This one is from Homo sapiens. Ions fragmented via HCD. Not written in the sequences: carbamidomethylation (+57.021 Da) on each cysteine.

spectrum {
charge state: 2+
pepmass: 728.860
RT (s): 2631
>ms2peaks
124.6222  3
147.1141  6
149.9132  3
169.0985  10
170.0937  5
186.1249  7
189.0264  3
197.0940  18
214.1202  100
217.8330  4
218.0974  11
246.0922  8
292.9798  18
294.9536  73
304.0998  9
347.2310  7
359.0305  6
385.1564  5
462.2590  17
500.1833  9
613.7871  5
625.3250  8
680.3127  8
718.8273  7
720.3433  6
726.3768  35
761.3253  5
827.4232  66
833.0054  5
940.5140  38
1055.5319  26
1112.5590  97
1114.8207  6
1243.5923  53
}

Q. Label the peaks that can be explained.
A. 147.1141 (y1); 186.1249 (a2); 197.0940 (b2-NH3); 214.1202 (b2); 218.0974 (NM-CO internal); 246.0922 (NM internal); 304.0998 (MGD internal); 347.2310 (y3); 385.1564 (b4-NH3); 462.2590 (y4); 500.1833 (b5-NH3); 613.7871 (y11-NH3++); 625.3250 (y5); 720.3433 (parent-NH3++); 726.3768 (y6); 827.4232 (y7); 940.5140 (y8); 1055.5319 (y9); 1112.5590 (y10); 1243.5923 (y11)

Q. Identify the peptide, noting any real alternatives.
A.
  VNMGDLTTYDTVK 0.99

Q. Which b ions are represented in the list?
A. b2.

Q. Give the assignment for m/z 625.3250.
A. The peak at m/z 625.3250 is assigned to y5, which represents the last 5 residues (YDTVK), charge 1+.

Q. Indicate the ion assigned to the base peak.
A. Assignment for m/z 214.1202: b2, i.e. the first 2 residues (VN), charge 1+.

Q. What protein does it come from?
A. Mitochondrial uncoupling protein 4 (SLC25A27, O95847), residues 203 to 215.